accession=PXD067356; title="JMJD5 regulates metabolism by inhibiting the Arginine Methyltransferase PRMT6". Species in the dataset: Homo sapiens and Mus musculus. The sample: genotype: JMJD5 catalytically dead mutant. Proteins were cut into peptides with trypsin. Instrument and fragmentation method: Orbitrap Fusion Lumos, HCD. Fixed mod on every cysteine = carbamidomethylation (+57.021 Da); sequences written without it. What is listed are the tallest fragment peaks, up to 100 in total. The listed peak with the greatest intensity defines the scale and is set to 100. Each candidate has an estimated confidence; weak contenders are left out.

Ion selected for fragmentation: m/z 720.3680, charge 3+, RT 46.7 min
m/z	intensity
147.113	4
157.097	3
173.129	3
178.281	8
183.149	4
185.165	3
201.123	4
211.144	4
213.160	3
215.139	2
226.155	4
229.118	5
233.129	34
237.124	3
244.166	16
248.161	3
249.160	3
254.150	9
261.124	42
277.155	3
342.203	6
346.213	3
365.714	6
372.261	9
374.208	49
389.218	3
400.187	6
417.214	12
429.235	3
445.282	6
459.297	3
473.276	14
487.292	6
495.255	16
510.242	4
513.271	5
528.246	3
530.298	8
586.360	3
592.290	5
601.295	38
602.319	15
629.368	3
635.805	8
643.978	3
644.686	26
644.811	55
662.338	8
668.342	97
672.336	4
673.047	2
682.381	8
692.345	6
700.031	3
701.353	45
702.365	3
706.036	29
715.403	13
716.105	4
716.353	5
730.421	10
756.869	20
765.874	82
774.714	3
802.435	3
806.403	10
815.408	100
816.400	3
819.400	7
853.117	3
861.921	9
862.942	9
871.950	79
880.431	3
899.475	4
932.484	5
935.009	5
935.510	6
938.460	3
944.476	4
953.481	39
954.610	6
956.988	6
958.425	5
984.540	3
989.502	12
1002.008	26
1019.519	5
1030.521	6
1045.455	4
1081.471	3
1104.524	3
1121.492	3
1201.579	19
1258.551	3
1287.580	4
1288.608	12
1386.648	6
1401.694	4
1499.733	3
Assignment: [Carbamyl]-LPYLVELSPDGSDSRDKPK [0.65]
Assignments: [(147.113, "y1"), (157.097, "b1"), (173.129, "internal LS-CO"), (185.165, "internal LV-CO"), (201.123, "internal LS"), (213.160, "internal LV"), (226.155, "a2"), (229.118, "internal VE"), (233.129, "internal PY-CO"), (244.166, "y2"), (249.160, "internal YL-CO"), (254.150, "b2"), (261.124, "internal PY"), (277.155, "internal YL"), (342.203, "internal LVE"), (365.714, "y6²⁺"), (372.261, "y3"), (374.208, "internal PYL"), (389.218, "a3"), (417.214, "b3"), (429.235, "internal VELS"), (473.276, "internal PYLV"), (487.292, "y4"), (495.255, "y9²⁺"), (530.298, "b4"), (592.290, "y11-H2O²⁺"), (601.295, "y11²⁺"), (602.319, "internal PYLVE"), (629.368, "b5"), (635.805, "y12-H2O²⁺"), (644.811, "y12²⁺"), (668.342, "y18³⁺"), (692.345, "y13-H2O²⁺"), (701.353, "y13²⁺"), (715.403, "internal PYLVEL"), (730.421, "y6"), (756.869, "y14-H2O²⁺"), (765.874, "y14²⁺"), (806.403, "y15-H2O²⁺"), (815.408, "y15²⁺"), (862.942, "y16-H2O²⁺"), (871.950, "y16²⁺"), (932.484, "y8"), (944.476, "y17-H2O²⁺"), (953.481, "y17²⁺"), (989.502, "y9"), (1002.008, "y18²⁺"), (1104.524, "y10"), (1201.579, "y11"), (1288.608, "y12"), (1401.694, "y13")]